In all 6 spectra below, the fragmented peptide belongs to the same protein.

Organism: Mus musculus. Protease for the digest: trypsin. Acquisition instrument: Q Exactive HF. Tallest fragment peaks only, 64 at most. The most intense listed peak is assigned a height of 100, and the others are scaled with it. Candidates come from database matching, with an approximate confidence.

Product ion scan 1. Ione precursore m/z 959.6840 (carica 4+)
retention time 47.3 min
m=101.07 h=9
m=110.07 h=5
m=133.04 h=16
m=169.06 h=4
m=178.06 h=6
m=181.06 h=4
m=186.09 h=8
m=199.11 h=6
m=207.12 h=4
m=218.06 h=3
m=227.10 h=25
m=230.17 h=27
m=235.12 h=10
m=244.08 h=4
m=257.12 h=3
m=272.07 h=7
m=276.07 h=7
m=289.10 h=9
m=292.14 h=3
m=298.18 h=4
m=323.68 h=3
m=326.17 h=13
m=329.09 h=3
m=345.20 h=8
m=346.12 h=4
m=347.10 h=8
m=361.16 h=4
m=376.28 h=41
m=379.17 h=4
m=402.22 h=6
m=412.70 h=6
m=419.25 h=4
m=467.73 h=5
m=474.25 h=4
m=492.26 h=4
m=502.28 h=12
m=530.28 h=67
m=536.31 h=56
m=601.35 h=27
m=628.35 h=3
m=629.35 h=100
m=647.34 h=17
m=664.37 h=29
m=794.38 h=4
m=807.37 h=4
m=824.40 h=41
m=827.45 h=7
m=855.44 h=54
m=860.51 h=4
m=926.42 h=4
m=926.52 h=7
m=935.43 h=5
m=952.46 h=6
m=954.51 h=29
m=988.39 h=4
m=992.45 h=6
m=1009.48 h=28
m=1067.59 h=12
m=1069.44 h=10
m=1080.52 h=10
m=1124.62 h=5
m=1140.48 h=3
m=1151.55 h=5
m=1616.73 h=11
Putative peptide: [TMT6plex]-DGQVPEVLGC[Carbamidomethyl]GC[Carbamidomethyl]DPHGSISSQC[Carbamidomethyl]DAAGQC[Carbamidomethyl]QC[Carbamidomethyl]K[TMT6plex] - 0.99
Ion assignments: {"629.35": "b4", "530.28": "b3", "536.31": "y2", "855.44": "b6", "824.40": "y4", "376.28": "y1", "954.51": "b7", "664.37": "y3", "1009.48": "y6", "230.17": "intact tag", "601.35": "a4", "227.10": "int PE", "647.34": "y3-NH3", "133.04": "C(cam) immonium", "326.17": "int VPE", "502.28": "a3", "1067.59": "b8", "1616.73": "b13", "235.12": "int PH", "1080.52": "y7", "101.07": "Q immonium", "289.10": "int QC[Carbamidomethyl]", "345.20": "b1", "347.10": "int C[Carbamidomethyl]DA", "186.09": "int GQ", "276.07": "int C[Carbamidomethyl]D", "827.45": "a6", "926.52": "a7", "402.22": "b2", "199.11": "int PE-CO", "992.45": "y6-NH3", "412.70": "y4^2+", "952.46": "y5", "1124.62": "b9", "110.07": "H immonium", "935.43": "y5-NH3", "1151.55": "y8", "379.17": "int PHGS", "207.12": "int PH-CO", "346.12": "int GQC[Carbamidomethyl]", "492.26": "int PHGSI", "807.37": "y4-NH3", "218.06": "int GC[Carbamidomethyl]", "292.14": "int PHG", "257.12": "int AGQ"}

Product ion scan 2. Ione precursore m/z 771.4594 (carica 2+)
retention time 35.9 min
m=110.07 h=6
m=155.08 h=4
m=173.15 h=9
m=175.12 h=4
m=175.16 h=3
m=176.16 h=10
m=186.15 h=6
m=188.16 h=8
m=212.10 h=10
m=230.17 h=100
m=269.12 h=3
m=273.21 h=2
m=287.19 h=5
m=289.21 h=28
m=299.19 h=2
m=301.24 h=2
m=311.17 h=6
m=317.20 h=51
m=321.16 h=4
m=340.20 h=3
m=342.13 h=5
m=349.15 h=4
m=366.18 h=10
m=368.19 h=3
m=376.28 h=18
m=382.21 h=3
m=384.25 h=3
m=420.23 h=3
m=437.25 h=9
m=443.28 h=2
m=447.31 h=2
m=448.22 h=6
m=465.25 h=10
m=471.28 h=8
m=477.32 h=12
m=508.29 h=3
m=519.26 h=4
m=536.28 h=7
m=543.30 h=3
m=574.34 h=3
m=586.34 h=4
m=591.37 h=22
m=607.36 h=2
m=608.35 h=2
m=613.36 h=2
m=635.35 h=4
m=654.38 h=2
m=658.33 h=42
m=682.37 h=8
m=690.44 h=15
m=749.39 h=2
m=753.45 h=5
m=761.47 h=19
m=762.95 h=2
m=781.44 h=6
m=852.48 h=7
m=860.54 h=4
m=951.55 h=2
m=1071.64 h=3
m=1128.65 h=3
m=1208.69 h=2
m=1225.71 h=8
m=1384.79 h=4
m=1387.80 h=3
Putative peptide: [TMT6plex]-SPGPNVAVNTK[TMT6plex] - 0.99
Ion assignments: {"230.17": "intact tag", "317.20": "b1", "289.21": "a1", "591.37": "y3", "761.47": "y5", "376.28": "y1", "690.44": "y4", "477.32": "y2", "366.18": "int PGPN", "212.10": "int PN", "465.25": "int PGPNV", "682.37": "b5", "1225.71": "y10", "471.28": "b3", "852.48": "b7", "536.28": "int PGPNVA", "311.17": "int PNV", "781.44": "b6", "753.45": "a6", "860.54": "y6", "155.08": "int PG", "269.12": "int GPN", "1071.64": "y8", "382.21": "int PNVA", "1128.65": "y9", "574.34": "y3-NH3", "368.19": "int GPNV", "613.36": "y10^2+", "443.28": "a3", "951.55": "b8", "1208.69": "y10-NH3", "762.95": "precursor-NH3^2+", "654.38": "a5"}

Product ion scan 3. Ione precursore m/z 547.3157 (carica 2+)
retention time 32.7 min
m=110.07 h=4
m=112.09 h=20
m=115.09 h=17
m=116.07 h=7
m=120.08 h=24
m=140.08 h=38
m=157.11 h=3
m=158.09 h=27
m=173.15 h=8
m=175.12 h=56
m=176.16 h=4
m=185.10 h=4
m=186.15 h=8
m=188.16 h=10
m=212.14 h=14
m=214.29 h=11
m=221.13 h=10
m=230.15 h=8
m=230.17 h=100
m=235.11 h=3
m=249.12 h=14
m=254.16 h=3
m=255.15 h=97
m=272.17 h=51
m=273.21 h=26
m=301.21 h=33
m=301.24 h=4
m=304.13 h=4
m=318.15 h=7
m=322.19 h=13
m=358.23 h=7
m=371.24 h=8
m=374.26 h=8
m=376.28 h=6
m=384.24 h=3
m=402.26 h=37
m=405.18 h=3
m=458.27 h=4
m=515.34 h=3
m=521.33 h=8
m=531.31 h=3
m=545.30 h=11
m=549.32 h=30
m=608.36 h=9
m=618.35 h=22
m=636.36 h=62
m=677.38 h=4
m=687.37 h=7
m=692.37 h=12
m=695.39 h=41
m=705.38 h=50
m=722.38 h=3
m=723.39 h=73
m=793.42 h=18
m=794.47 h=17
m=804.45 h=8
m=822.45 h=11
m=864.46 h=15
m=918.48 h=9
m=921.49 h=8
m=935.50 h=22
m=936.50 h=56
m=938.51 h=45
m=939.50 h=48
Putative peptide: [TMT6plex]-ATFSSVPR - 0.99
Ion assignments: {"230.17": "intact tag", "255.15": "y2-NH3", "723.39": "b5", "636.36": "b4", "175.12": "y1", "272.17": "y2", "705.38": "b5-H2O", "695.39": "a5", "402.26": "b2", "301.21": "b1", "549.32": "b3", "158.09": "y1-NH3", "273.21": "a1", "120.08": "F immonium", "618.35": "b4-H2O", "112.09": "R-NH3 immonium", "793.42": "y7", "794.47": "a6", "249.12": "int TF", "692.37": "y6", "545.30": "y5", "822.45": "b6", "221.13": "y4-NH3^2+", "608.36": "a4", "804.45": "b6-H2O", "371.24": "y3", "374.26": "a2", "521.33": "a3", "458.27": "y4", "254.16": "y2-H2O", "531.31": "b3-H2O", "384.24": "b2-H2O", "157.11": "y1-H2O", "235.11": "int FS"}

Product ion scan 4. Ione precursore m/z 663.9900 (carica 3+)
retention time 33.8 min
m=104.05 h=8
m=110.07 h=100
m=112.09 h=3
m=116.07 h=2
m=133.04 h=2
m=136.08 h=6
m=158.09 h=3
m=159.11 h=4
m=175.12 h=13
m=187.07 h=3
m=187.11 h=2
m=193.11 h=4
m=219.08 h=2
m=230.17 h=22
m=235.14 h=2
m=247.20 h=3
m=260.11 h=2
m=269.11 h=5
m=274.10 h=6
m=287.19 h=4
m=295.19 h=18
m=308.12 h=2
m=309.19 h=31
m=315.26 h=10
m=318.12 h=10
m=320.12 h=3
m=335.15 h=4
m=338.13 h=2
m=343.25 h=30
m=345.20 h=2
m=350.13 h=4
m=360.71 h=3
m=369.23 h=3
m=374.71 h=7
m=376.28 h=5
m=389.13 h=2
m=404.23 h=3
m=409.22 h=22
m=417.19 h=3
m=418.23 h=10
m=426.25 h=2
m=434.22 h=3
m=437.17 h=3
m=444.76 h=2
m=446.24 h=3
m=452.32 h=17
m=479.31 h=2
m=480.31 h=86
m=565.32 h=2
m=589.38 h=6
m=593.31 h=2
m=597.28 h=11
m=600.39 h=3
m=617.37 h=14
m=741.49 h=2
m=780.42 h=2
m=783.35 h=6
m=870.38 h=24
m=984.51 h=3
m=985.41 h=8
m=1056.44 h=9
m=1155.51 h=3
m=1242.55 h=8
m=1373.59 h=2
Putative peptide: [TMT6plex]-LHHMSVADSGEYVC[Carbamidomethyl]R - 0.99
Ion assignments: {"110.07": "H immonium", "480.31": "b2", "309.19": "b3^2+", "343.25": "b1", "870.38": "y7", "230.17": "intact tag", "409.22": "b5-H2O^2+", "452.32": "a2", "617.37": "b3", "175.12": "y1", "597.28": "y4", "318.12": "y2-NH3", "418.23": "b5^2+", "315.26": "a1", "1056.44": "y9", "104.05": "M immonium", "985.41": "y8", "1242.55": "y11", "374.71": "b4^2+", "136.08": "Y immonium", "589.38": "a3", "783.35": "y6", "274.10": "int ADS", "269.11": "int HM", "159.11": "int SV-CO", "335.15": "y2", "350.13": "int GEY", "437.17": "int SGEY", "434.22": "y3", "417.19": "y3-NH3", "158.09": "y1-NH3", "1155.51": "y10", "112.09": "R-NH3 immonium", "187.07": "int AD", "1373.59": "y12", "133.04": "C(cam) immonium", "389.13": "int DSGE", "219.08": "int MS", "187.11": "int SV", "260.11": "int VC[Carbamidomethyl]"}

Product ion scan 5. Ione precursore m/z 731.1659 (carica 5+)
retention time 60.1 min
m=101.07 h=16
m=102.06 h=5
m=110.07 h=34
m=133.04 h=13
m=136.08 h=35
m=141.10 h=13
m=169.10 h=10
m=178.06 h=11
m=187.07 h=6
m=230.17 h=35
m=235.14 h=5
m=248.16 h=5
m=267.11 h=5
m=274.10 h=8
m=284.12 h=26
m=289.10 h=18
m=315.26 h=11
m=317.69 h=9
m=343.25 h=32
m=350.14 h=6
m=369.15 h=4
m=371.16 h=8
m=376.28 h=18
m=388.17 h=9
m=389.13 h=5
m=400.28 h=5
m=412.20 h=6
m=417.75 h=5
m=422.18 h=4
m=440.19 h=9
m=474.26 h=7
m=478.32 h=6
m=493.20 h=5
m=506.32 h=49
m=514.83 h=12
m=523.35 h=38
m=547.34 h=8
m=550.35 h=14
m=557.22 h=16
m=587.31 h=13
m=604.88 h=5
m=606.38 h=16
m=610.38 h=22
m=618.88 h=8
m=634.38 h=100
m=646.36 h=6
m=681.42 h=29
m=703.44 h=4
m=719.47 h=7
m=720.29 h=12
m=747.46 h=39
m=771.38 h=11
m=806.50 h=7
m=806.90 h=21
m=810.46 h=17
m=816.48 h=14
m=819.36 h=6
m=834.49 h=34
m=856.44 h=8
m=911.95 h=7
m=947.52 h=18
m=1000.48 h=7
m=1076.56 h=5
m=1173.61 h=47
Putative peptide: [TMT6plex]-LYQLSPADSGEYVC[Carbamidomethyl]QVAGSSHPEHEASFK[TMT6plex] - 0.99
Ion assignments: {"634.38": "b3", "506.32": "b2", "1173.61": "y8", "747.46": "b4", "523.35": "y2", "230.17": "intact tag", "136.08": "Y immonium", "110.07": "H immonium", "834.49": "b5", "343.25": "b1", "681.42": "y4", "284.12": "int PAD", "610.38": "y3", "806.90": "y13^2+", "376.28": "y1", "947.52": "y6", "289.10": "int C[Carbamidomethyl]Q", "810.46": "y5", "557.22": "int PADSGE", "606.38": "a3", "101.07": "Q immonium", "816.48": "b5-H2O", "133.04": "C(cam) immonium", "141.10": "int PA-CO", "587.31": "y8^2+", "771.38": "y12^2+", "315.26": "a1", "169.10": "int PA", "388.17": "int VC[Carbamidomethyl]Q", "371.16": "int SPAD", "856.44": "y14^2+", "274.10": "int ADS", "1000.48": "y16^2+", "474.26": "y6^2+", "806.50": "a5", "911.95": "y15-NH3^2+", "719.47": "a4", "478.32": "a2", "187.07": "int AD", "350.14": "int GEY", "267.11": "int EH", "1076.56": "y7", "102.06": "E immonium", "493.20": "int PEHE", "389.13": "int DSGE", "369.15": "int GSSH"}

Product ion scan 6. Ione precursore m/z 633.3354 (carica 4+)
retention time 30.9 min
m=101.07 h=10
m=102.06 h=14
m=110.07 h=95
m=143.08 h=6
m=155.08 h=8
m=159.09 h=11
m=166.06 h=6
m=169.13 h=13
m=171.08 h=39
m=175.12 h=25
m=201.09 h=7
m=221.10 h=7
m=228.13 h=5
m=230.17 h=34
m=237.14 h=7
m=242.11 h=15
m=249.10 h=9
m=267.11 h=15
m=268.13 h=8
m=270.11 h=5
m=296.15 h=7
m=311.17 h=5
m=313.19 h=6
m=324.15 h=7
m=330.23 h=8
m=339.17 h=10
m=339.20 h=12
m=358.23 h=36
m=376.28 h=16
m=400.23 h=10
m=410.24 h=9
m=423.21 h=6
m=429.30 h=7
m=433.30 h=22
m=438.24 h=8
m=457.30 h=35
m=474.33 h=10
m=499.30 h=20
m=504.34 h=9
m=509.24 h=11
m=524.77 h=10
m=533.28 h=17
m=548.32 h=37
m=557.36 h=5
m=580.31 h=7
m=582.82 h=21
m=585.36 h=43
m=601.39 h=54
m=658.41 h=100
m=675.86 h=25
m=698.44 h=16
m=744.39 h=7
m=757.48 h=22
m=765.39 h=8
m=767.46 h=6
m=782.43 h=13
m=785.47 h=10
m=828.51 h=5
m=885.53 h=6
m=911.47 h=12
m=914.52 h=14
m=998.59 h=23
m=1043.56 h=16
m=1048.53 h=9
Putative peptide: [TMT6plex]-QVQLSEEHWVHESGRPVQR - 0.99
Ion assignments: {"110.07": "H immonium", "585.36": "b3", "358.23": "b1", "457.30": "b2", "230.17": "intact tag", "175.12": "y1", "675.86": "y11^2+", "757.48": "a5", "582.82": "y10^2+", "499.30": "y4", "533.28": "y9^2+", "1043.56": "b7", "698.44": "b4", "267.11": "int EH", "102.06": "E immonium", "914.52": "b6", "782.43": "y7-NH3", "911.47": "y8-NH3", "159.09": "W immonium", "101.07": "Q immonium", "400.23": "y7^2+", "524.77": "y9-NH3^2+", "785.47": "b5", "249.10": "int EH-H2O", "1048.53": "y9-NH3", "330.23": "a1", "744.39": "y12^2+", "296.15": "int HW-CO", "324.15": "int HW", "237.14": "int VH", "429.30": "a2", "767.46": "b5-H2O", "423.21": "int HWV", "228.13": "int VQ", "557.36": "a3"}

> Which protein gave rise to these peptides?
Basement membrane-specific heparan sulfate proteoglycan core protein (Hspg2, Q05793).